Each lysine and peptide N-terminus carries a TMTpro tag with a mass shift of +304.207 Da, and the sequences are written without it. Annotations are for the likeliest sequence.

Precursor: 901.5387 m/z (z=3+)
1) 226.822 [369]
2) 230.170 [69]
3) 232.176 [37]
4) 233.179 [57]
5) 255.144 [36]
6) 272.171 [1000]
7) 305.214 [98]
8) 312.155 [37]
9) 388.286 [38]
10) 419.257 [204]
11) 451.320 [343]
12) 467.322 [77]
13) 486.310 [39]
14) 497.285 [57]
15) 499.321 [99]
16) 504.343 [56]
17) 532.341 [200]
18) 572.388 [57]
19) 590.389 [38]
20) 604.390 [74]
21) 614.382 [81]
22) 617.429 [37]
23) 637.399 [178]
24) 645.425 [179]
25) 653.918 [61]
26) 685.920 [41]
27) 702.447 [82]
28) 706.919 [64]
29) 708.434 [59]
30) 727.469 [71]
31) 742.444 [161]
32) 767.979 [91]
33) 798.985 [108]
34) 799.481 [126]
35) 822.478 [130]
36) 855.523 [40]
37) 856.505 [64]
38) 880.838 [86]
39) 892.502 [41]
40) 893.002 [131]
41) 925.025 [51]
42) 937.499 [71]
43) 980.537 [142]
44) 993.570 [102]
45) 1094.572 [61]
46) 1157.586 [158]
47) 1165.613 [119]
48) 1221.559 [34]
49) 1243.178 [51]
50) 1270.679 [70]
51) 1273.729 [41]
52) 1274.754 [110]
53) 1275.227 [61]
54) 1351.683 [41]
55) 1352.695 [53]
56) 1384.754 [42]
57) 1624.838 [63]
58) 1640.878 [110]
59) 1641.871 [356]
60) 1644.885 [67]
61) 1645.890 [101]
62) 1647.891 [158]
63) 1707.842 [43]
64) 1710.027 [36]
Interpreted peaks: 451.320 (y1 +K) | 614.382 (y2 +Y) | 727.469 (y3 +L) | 856.505 (y4 +E) | 993.570 (y5 +H) | 497.285 (y5 2+) | 486.310 (b3 2+ +KAY) | 706.919 (b8 2+) | 742.444 (b9 2+ +A) | 798.985 (b10 2+ +L) | 1710.027 (b11 +I) | 855.523 (b11 2+) | 1273.729 (y8-NH3) | 305.214 (whole tag) | 799.481 (b10 2+ isotope)
Hits: {"KAYVVGEGALIHELYK": "very strong, 99%"}
Modified residues: only the fixed ones
Mass error: -1.7 ppm
Bond coverage: 9 of 15
Neutral mass: 2701.594 Da
Order not shown by the fragments: K1-Y3, V4-G8
Likely co-fragmented peptide: NLLGYDNAWK (2+, m/z 901.51): 532.341 (b2) | 637.399 (y2) | 645.425 (b3) | 702.447 (b4) | 708.434 (y3) | 822.478 (y4) | 937.499 (y5) | 980.537 (b6) | 1094.572 (b7) | 1157.586 (y7) | 1165.613 (b8) | 1270.679 (y8)

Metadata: Digest: trypsin. Recorded on Orbitrap Fusion Lumos.